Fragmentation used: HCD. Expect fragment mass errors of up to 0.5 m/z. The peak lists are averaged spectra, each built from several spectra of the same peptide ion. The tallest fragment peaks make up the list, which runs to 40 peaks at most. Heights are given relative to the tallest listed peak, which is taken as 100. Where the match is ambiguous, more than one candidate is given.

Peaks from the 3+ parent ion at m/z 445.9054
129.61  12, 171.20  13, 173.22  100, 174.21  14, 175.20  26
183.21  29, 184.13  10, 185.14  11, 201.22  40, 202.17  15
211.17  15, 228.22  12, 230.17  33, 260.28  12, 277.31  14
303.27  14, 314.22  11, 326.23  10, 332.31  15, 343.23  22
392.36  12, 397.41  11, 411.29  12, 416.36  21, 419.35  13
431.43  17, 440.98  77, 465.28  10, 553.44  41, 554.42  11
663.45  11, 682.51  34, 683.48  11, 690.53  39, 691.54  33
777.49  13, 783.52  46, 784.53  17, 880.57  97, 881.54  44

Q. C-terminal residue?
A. Arginine, R.

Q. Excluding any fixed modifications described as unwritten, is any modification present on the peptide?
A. No, nothing to report.

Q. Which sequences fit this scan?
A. LNDIPTEHIQR
Estimated probability: 99%

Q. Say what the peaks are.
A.
| m/z | ion |
|---|---|
| 175.20 | y1 |
| 211.17 | b2-17 |
| 228.22 | b2 |
| 277.31 | b5^2+ or y4^2+ |
| 303.27 | y2 |
| 326.23 | b3-17 |
| 343.23 | b3 |
| 392.36 | y6^2+ or b7^2+ |
| 416.36 | y3 |
| 440.98 | y7^2+ |
| 553.44 | y4 or b5 |
| 682.51 | y5 |
| 683.48 | y5 13C |
| 783.52 | y6 or b7 |
| 880.57 | y7 |
| 881.54 | y7 13C |

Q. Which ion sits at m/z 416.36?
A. m/z 416.36 is y3: the last 3 residues (IQR), charge 1+.

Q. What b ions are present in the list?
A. b2 and b3.

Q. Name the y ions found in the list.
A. y1, y2, y3, y5 and y7.